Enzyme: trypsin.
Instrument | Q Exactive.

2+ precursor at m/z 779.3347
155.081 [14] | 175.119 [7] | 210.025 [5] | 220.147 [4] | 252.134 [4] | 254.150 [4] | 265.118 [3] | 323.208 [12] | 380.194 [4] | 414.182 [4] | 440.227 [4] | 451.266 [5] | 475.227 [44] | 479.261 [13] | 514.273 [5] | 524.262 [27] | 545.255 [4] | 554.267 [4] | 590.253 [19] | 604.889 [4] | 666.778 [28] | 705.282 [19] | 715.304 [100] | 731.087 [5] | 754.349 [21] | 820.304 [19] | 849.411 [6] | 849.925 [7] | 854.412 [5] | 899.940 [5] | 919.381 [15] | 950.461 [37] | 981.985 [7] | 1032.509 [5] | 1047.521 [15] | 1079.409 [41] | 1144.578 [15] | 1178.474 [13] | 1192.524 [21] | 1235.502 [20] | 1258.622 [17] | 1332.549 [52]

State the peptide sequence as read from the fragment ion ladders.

Neutral mass 1556.655 Da (precursor m/z 779.3347, 2+).

y fragments, read from the C-terminus, starting with one water and one proton (19.018):
y1 175.119: +156.101 = R
y? 475.227: +300.108 = possibly H + Y, or N + W
y? 590.253: +115.026 = D
y? 705.282: +115.029 = D
y? 820.304: +115.022 = D
y? 919.381: +99.077 = V
y? 1079.409: +160.028 = C(+57.02)
y? 1178.474: +99.065 = V
y? 1235.502: +57.028 = G
y? 1332.549: +97.047 = P
End of the y ladder to MH+: 225.11 = possibly P + Q

b ladder, starting at 1.007 for a proton, read from the N-terminus:
b? 380.194: +379.187 = a stretch of undetermined residues
b? 479.261: +99.067 = V

These steps get as far as {225.11}PGVC(cam)VDDD{300.108}R, leaving the gaps open.

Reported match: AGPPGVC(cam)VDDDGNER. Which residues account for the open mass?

Gap 225.11 -> AGP (225.111)
Gap 300.108 -> GNE (300.107)
Calculated mass 1556.653 Da; observed 1556.655 Da.

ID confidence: confident
Marked peaks:
175.119 y1
475.227 y4
590.253 y5
705.282 y6
820.304 y7
919.381 y8
1079.409 y9
1178.474 y10
1235.502 y11
1332.549 y12
666.778 y12²⁺
715.304 y13²⁺
380.194 b5
479.261 b6
451.266 a6
155.081 int GP
252.134 int GPP
254.150 int PGV
414.182 int PGVC(cam)